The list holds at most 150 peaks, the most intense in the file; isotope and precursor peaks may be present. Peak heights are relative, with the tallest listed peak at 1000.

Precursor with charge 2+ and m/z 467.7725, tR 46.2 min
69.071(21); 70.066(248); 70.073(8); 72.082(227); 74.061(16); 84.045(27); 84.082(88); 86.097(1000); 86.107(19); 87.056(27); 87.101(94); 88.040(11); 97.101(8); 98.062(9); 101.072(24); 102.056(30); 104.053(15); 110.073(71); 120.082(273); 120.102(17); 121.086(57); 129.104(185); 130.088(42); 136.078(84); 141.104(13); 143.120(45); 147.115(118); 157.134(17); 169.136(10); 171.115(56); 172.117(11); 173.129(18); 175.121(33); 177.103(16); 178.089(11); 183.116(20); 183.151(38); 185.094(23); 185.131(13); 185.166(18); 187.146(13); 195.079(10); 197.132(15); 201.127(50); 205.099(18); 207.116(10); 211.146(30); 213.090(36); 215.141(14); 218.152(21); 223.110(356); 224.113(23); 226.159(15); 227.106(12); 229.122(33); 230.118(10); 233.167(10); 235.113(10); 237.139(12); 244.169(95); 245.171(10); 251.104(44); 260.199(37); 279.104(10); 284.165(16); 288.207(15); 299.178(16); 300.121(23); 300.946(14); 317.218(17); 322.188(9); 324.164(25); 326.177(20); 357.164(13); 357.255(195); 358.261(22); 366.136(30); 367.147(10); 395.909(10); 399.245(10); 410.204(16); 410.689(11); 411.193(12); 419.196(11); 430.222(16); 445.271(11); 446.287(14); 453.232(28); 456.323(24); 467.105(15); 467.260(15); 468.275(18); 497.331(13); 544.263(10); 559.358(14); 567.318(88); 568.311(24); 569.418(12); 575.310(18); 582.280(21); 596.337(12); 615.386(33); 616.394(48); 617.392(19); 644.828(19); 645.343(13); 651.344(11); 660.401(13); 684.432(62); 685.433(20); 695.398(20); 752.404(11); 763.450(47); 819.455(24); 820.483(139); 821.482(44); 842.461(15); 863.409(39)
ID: SYDLVPLK
Estimated probability: 75%
Neutral mass: 933.530 Da
Peak assignments:
Imm-L/I 86.10
a2 223.11
Imm-P 70.07
Imm-V 72.08
y3 357.26
y1-H2O 129.10
y1 147.12
Imm-L/I+i 87.10
Imm-K-NH3 84.08
Imm-Y 136.08
y6 684.43
int(DL-CO) 201.13
b2 251.10
y1-NH3 130.09
int(PL-CO) 183.15
y2 260.20
int(DL) 229.12
b3 366.14
int(PL) 211.15
y4 456.32
a2+i 224.11
y3+i 358.26
y6+i 685.43
int(VP) 197.13
y5 569.42
Imm-D 88.04
int(VP-CO) 169.14

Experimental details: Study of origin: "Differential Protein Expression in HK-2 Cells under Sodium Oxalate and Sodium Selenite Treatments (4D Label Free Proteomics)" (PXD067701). Species of origin: Homo sapiens. The peptides result from digestion with trypsin. Data were collected with HCD fragmentation on Q Exactive.